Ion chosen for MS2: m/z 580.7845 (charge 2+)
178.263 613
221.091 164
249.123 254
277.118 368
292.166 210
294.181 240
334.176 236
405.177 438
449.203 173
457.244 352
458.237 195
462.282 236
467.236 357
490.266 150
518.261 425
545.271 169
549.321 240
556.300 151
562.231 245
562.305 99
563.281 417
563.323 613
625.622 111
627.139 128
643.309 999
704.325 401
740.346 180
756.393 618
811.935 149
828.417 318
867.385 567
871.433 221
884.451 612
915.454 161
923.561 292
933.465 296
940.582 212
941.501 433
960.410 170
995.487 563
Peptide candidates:
1) FEQLGEYKF | high
Modified residues: none
Formula: C56H77N11O16
Theoretical neutral mass: 1159.5550 Da
Explained intensity: 49%
Cleavages seen: 6 of 8
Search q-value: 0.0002
Protein: Albumin (ALB, P02768)
Location: 419-427
Organism: Homo sapiens
Neutral mass: 1159.554 Da
Residues whose order the peaks leave open: F1-E2, G5-E6
Annotation: 294.18 (y2), 457.24 (y3), 643.31 (y5), 756.39 (y6), 884.45 (y7), 277.12 (b2), 405.18 (b3), 518.26 (b4), 704.33 (b6), 867.39 (b7), 995.49 (b8), 249.12 (a2), 490.27 (a4), 292.17 (int. YK)

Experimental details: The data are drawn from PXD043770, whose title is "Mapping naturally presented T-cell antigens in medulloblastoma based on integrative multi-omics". Source species: Homo sapiens. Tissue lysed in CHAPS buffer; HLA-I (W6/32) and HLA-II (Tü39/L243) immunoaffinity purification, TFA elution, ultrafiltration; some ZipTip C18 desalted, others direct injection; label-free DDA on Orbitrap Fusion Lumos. Recorded for this sample: material: brain tumor tissue; clinical group: medulloblastoma; extract: HLA class I immunoprecipitation (W6/32). The peptides were measured without protease digestion. Spectra from Orbitrap Fusion Lumos, fragmentation method CID.